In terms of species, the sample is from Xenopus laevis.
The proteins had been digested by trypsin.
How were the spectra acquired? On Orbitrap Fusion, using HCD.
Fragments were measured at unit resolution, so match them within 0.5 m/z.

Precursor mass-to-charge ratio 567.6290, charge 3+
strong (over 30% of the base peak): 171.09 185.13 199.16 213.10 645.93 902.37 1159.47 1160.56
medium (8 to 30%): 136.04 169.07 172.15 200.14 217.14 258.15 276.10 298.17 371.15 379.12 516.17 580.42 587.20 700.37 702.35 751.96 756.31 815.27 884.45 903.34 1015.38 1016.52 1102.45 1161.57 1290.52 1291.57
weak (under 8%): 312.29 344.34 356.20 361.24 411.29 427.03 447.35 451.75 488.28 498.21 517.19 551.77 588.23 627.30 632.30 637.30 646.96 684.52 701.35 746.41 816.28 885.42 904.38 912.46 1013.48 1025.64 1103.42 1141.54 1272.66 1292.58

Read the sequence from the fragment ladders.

The precursor is at m/z 567.6290, its charge is 3+, and its neutral mass is 1699.865 Da.

y-ion series, C-terminus onward, starting at 19.018 (water plus a proton):
y2 276.10: +257.08 = tentatively A + W, or E + K/Q, or R + T, order unknown
y3 379.12: +103.02 = C
y4 516.17: +137.05 = H
y5 587.20: +71.03 = A
y6 700.37: +113.17 = L/I
y7 815.27: +114.90 = D
y8 902.37: +87.10 = S
y9 1015.38: +113.01 = L/I
y10 1102.45: +87.07 = S
y11 1159.47: +57.02 = G
y12 1290.52: +131.05 = M
Difference between MH+ and the last y ion: 410.35 = residues not identified by this step

b ions read from the N-terminal end; the starting point is a proton (1.007):
b2 199.16: +198.15 = tentatively P + T, or V + V, order unknown
b3 298.17: +99.01 = V
b4 411.29: +113.12 = L/I

Sequence with mass gaps: [198.15 Da]VLMGSLSDLAHC[257.08 Da]. Each L may be isoleucine.

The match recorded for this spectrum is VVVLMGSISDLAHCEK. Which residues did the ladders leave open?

- VV: calculated 198.137, observed 198.15
- EK: calculated 257.138, observed 257.08
The whole peptide comes to 1699.864 Da, against 1699.865 measured.

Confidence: 99%
Peak annotations: 171.09 a2; 199.16 b2; 258.15 y2-H2O; 276.10 y2; 298.17 b3; 379.12 y3; 411.29 b4; 451.75 y8^2; 498.21 y4-H2O; 516.17 y4; 517.19 y4+i; 551.77 y10^2; 580.42 y11^2; 587.20 y5; 588.23 y5+i; 645.93 y12^2; 700.37 y6; 701.35 y6+i; 702.35 y13^2; 751.96 y14^2; 815.27 y7; 816.28 y7+i; 902.37 y8; 903.34 y8+i; 1015.38 y9; 1016.52 y9+i; 1102.45 y10; 1103.42 y10+i; 1141.54 y11-H2O; 1159.47 y11; 1160.56 y11+i; 1290.52 y12; 1291.57 y12+i